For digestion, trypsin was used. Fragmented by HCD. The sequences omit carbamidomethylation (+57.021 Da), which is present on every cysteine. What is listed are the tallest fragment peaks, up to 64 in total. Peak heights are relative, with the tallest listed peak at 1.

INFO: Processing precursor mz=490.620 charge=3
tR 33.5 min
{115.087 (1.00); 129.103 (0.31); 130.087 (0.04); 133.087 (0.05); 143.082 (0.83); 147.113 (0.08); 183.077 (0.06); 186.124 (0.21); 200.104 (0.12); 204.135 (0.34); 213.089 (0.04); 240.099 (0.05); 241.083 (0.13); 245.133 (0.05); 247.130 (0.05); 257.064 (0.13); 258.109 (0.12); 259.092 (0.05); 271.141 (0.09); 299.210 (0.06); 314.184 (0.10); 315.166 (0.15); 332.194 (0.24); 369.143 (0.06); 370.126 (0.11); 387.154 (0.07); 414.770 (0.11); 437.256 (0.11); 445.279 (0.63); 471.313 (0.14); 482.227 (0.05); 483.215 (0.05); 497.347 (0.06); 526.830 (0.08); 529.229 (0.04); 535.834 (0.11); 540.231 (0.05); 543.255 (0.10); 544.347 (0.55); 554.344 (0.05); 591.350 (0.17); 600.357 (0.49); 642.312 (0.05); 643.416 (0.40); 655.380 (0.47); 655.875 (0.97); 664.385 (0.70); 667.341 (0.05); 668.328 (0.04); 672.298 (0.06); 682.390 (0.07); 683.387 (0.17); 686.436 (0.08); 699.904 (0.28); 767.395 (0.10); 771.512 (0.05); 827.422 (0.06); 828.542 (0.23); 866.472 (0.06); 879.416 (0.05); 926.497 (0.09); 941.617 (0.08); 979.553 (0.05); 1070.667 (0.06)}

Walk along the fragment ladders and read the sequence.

The precursor at m/z 490.620 with charge 3+ has a neutral mass of 1468.838 Da.

The y ions, taken from the C-terminus, build up from water plus a proton (19.018):
y1 147.113: +128.095 = K
y2 204.135: +57.022 = G
y3 332.194: +128.059 = Q
y4 445.279: +113.085 = L/I
y5 544.347: +99.068 = V
y6 643.416: +99.069 = V
y7 771.512: +128.096 = K
y9 941.617: +170.105 = possibly A + V, or G + L/I (order not shown)
y10 1070.667: +129.050 = E
Last y ion to MH+: 399.18 = a gap of unknown composition

b series read N-terminus first; origin at a proton (1.007):
b2 143.082: +142.075 = a mass that would fit A + A
b3 271.141: +128.059 = Q
b5 529.229: +258.088 = a mass that would fit E + E
b6 642.312: +113.083 = L/I
b8 827.422: +185.110 = possibly G + K (order not shown)
b9 926.497: +99.075 = V

Across the two ladders, b 271.141 to the complement of y 1070.667: 129.04 = E
Across the two ladders, b 642.312 to the complement of y 771.512: 57.03 = G

Result: [gap 142.075]QEELGKVVLQGK, incomplete where a mass is shown. I and L are not distinguished.

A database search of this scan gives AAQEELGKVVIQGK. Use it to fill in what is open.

- AA: calculated 142.074, observed 142.075
The whole peptide comes to 1468.825 Da, against 1468.838 measured.

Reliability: 0.90
Labelled peaks: y1 +K 147.113 | y2 +G 204.135 | y3 +Q 332.194 | y4 +I 445.279 | y5 +V 544.347 | y6 +V 643.416 | y7 +K 771.512 | y8(2+) +G 414.770 | y9 +L 941.617 | y9(2+) 471.313 | y10 +E 1070.667 | y10(2+) 535.834 | y11(2+) +E 600.357 | y12(2+) +Q 664.385 | y13(2+) +A 699.904 | b2 +AA 143.082 | b3 +Q 271.141 | b5 +EE 529.229 | b6 +L 642.312 | b8 +GK 827.422 | b9 +V 926.497 | y1-H2O 129.103 | y1-NH3 130.087 | y2-H2O 186.124 | y3-H2O 314.184 | y3-NH3 315.166 | y10-H2O(2+) 526.830 | y11-H2O(2+) 591.350 | y12-H2O(2+) 655.380 | y12-NH3(2+) 655.875 | a2 115.087 | AQ internal 200.104 | QE-H2O internal 240.099 | EE-H2O internal 241.083 | QE internal 258.109 | EE internal 259.092 | LGK internal 299.210 | QEE-H2O internal 369.143 | QEE internal 387.154